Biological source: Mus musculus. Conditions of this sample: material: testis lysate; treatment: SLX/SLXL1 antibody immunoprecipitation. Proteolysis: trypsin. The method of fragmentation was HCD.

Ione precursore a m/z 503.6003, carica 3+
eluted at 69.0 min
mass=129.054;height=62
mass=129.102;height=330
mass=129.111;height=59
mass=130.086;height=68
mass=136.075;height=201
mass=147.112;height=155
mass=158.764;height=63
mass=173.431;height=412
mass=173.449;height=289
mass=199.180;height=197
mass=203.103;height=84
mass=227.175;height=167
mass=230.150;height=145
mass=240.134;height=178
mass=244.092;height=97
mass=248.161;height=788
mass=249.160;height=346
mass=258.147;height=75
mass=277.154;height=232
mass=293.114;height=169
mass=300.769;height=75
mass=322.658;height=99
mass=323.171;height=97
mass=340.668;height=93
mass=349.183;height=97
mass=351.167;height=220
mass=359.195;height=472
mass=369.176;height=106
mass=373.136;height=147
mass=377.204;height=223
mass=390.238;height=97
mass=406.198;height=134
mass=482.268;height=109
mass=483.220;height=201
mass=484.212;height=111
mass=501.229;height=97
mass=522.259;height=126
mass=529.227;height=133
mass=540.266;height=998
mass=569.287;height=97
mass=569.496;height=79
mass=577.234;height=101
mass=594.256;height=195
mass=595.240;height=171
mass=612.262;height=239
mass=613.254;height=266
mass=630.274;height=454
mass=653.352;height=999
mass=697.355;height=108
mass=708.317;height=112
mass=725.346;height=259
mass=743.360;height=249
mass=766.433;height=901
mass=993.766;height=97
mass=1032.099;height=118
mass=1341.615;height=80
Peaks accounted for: y1+ +K 147.112, y2+ +T 248.161, y3+ +E 377.204, y4+ +Y 540.266, y5+ +L 653.352, y6+ +I 766.433, b2+ +EK 258.147, b4+ +EN 501.229, b5+ +E 630.274, b6+ +I 743.360, y1-H2O+ 129.102, y1-NH3+ 130.086, y4-H2O+ 522.259, b2-H2O+ 240.134, b3-H2O+ 369.176, b4-H2O+ 483.220, b4-NH3+ 484.212, b5-H2O+ 612.262, b5-NH3+ 613.254, b6-H2O+ 725.346, a2+ 230.150, a3+ 359.195, internal II-CO 199.180, internal II 227.175, internal EN 244.092, internal LY-CO 249.160, internal LY 277.154, internal YE 293.114, internal ENE 373.136, internal ILY 390.238, internal LYE 406.198, Y immonium 136.075
Suggested sequence: EKENEIILYETK, 99%
Theoretical neutral mass: 1507.7770 Da; Protein match: Tudor domain-containing protein 6 (Tdrd6, F2Z429); Residues: 1173-1184; Species: Mus musculus; Stretches of unproven order: E1-K2, E3-N4